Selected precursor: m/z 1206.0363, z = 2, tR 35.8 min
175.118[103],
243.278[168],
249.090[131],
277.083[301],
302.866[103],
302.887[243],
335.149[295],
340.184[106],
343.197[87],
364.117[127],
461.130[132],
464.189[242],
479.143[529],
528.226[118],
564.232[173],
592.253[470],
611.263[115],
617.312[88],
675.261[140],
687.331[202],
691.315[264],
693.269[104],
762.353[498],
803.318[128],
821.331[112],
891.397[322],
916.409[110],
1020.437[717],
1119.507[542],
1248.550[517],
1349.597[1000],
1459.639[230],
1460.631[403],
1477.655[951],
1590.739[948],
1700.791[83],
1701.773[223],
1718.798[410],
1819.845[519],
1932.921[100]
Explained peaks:
  175.118 y1
  335.149 y2
  464.189 y3
  592.253 y4
  691.315 y5
  762.353 y6
  891.397 y7
  1020.437 y8
  1119.507 y9
  1248.550 y10
  1349.597 y11
  1477.655 y12
  1590.739 y13
  1718.798 y14
  1932.921 y16
  277.083 b2
  364.117 b3
  479.143 b4
  693.269 b6
  821.331 b7
  1459.639 y12-18
  1460.631 y12-17
  1700.791 y14-18
  1701.773 y14-17
  461.130 b4-18
  528.226 b5-64
  675.261 b6-18
  803.318 b7-18
  916.409 b8-18
  249.090 a2
  343.197 internal-LTQ
Possible peptides: {"M(ox)ESDLTQLQTEVEEAVQEC(cam)R": 0.99}
Modified residues: oxidation on M1 and carbamidomethylation on C19; Precursor mass error: -2.0 ppm; Backbone bonds with an ion: 17 of 19; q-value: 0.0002; Organism: Mus musculus; Observed mass: 2410.058 Da; Stretches of unproven order: M1-E2, L5-T6

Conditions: Sample species: Mus musculus. Co-immunoprecipitation proteomics from mouse hearts to examine interaction partners of BCKDH complex component DBT and of MCCA in wild type versus mitolnc-deficient mice. Specific antibody pull-downs are compared with IgG control pull-downs, with three biological replicates per group, each analysed as several runs. Sample details: genotype: wild type; treatment: anti-MCCA antibody pull-down. Protease for the digest: trypsin. Instrument used: Q Exactive. Fragmentation used: HCD.